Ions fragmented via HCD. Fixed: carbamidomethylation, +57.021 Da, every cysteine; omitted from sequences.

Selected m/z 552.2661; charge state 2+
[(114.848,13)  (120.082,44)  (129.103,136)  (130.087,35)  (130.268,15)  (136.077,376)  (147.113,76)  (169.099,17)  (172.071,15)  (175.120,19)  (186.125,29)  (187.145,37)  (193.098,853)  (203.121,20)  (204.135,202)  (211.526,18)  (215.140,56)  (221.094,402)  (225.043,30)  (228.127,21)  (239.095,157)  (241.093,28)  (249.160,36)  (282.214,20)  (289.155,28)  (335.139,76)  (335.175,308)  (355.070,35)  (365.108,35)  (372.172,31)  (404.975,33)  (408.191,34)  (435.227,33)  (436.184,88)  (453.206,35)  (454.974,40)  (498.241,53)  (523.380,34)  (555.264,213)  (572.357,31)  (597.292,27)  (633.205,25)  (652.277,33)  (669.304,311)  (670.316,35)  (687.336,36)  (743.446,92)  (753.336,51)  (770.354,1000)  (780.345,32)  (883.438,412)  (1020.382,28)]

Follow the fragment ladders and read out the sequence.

The precursor is at m/z 552.2661, its charge is 2+, and its neutral mass is 1102.518 Da.

From a start of water plus a proton (19.018), the y ions read from the C-terminal end:
y1 147.113: +128.095 = K
y2 204.135: +57.022 = G
y3 335.175: +131.040 = M
y4 498.241: +163.066 = Y
y5 555.264: +57.023 = G
y6 669.304: +114.040 = N
y7 770.354: +101.050 = T
y8 883.438: +113.084 = L/I
Gap between the last y ion and the whole peptide (MH+): 220.09 = possibly G + Y (order not shown)

b ions read from the N-terminal end; the starting point is a proton (1.007):
b2 221.094: +220.087 = possibly G + Y (order not shown)
b4 435.227: +214.133 = possibly L/I + T (order not shown)

Putting the steps together: [220.087]LTNGYMGK. This is not a full sequence. Mass does not tell L from I, so L stands for either.

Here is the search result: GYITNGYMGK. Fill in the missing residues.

220.087 = GY (calculated 220.085)
The whole peptide comes to 1102.512 Da, against 1102.518 measured.

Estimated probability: 0.99
Peak annotations: y1-H2O (129.103); y1-NH3 (130.087); imm. Y (136.077); y1 (147.113); internal NG (172.071); y2-H2O (186.125); internal IT-CO (187.145); a2 (193.098); y2 (204.135); internal IT (215.140); b2 (221.094); internal NGY (335.139); y3 (335.175); b4 (435.227); internal TNGY (436.184); y4 (498.241); y5 (555.264); y6-NH3 (652.277); y6 (669.304); y7-NH3 (753.336); y7 (770.354); y8 (883.438)